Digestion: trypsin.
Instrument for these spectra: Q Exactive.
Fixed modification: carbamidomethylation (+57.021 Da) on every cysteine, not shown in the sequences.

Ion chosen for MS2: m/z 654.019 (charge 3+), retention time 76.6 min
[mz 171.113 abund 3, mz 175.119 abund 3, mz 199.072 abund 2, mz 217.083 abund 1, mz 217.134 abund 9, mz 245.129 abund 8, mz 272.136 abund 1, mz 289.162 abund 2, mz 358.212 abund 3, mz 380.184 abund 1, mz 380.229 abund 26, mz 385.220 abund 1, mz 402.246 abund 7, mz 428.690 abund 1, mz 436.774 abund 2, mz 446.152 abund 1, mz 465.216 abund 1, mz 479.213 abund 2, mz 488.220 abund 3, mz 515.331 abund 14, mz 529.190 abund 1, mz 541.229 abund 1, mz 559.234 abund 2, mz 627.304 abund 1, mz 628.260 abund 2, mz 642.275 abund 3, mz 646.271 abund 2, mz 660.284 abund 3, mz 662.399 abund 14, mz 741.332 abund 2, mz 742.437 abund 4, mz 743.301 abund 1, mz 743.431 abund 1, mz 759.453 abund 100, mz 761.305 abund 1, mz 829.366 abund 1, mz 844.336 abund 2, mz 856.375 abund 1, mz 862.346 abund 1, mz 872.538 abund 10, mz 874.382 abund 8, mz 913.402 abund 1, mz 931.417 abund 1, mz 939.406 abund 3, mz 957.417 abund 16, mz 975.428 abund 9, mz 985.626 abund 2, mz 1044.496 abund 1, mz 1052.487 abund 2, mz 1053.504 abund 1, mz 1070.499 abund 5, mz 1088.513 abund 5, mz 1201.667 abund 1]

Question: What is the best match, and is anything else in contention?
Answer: IGASDDTVDTLLPFLLNR
Reliability: 99%

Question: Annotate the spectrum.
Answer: 171.113 b2, 175.119 y1, 199.072 internal DT-H2O, 217.083 internal DT, 217.134 internal PF-CO, 245.129 internal PF, 272.136 y2-NH3, 289.162 y2, 358.212 internal LPF, 380.229 y6 2+, 385.220 y3-NH3, 402.246 y3, 436.774 y7 2+, 515.331 y4, 541.229 b6-H2O, 559.234 b6, 642.275 b7-H2O, 660.284 b7, 662.399 y5, 759.453 y6, 856.375 b9-H2O, 872.538 y7, 874.382 b9, 957.417 b10-H2O, 975.428 b10, 985.626 y8, 1070.499 b11-H2O, 1088.513 b11

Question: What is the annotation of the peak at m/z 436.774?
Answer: m/z 436.774 represents y7 2+, namely the last 7 residues (LPFLLNR), charge 2+.

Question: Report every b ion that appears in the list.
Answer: b2, b6, b7, b9, b10 and b11.